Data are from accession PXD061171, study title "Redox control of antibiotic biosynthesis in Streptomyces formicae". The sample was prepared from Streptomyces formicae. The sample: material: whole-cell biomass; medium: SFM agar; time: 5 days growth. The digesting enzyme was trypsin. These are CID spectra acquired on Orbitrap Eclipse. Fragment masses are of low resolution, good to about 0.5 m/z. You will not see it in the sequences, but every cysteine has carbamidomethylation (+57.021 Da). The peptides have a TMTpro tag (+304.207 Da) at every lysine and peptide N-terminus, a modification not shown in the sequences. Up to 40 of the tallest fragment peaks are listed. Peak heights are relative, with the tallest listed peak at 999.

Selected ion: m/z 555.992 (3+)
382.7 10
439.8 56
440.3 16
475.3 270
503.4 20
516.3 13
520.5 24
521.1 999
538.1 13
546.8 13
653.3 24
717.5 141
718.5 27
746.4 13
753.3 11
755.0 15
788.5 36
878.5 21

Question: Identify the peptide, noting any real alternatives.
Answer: VVVDAPQHELVR
Probability: 0.99

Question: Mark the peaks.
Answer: y4 (516.3), y5 (653.3), y7 (878.5), y7(2+) (439.8), b2 (503.4), b4 (717.5), b5 (788.5), a2 or y8(2+) (475.3), b4 iso1 (718.5)

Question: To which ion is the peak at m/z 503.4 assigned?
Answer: The annotation at m/z 503.4 is b2, which stands for the first 2 residues (VV), charge 1+.